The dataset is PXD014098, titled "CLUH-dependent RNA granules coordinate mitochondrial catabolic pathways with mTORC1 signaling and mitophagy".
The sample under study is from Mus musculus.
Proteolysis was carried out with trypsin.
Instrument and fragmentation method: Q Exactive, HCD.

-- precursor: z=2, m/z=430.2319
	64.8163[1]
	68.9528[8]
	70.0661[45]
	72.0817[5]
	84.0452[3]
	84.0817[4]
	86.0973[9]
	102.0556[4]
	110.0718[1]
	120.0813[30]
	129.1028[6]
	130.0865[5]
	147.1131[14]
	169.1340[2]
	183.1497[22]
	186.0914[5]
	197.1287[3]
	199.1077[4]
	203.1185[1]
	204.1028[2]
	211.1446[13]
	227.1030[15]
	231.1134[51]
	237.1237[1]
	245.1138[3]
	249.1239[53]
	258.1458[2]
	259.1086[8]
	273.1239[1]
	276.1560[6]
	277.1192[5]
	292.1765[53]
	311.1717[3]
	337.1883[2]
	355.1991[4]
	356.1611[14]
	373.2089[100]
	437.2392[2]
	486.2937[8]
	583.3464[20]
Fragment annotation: 147.1131 (y1 +K) | 276.1560 (y2 +E) | 373.2089 (y3 +P) | 486.2937 (y4 +L) | 583.3464 (y5 +P) | 292.1765 (y5^2) | 277.1192 (b2 +EF) | 129.1028 (y1-18) | 130.0865 (y1-17) | 258.1458 (y2-18) | 355.1991 (y3-18) | 259.1086 (b2-18) | 356.1611 (b3-18) | 102.0556 (a1) | 249.1239 (a2) | 183.1497 (int. PL-28) | 199.1077 (int. PE-28) | 211.1446 (int. PL) | 227.1030 (int. PE) | 437.2392 (int. PLPE) | 70.0661 (immonium P) | 84.0452 (immonium E-18) | 84.0817 (immonium K-17) | 86.0973 (immonium L/I) | 120.0813 (immonium F)
Assignment: EFPLPEK 99%
Elemental formula: C41H62N8O12 | Monoisotopic mass: 858.4487 Da | Precursor mass error: +0.6 ppm | Order not fixed by the main ion series: E1-F2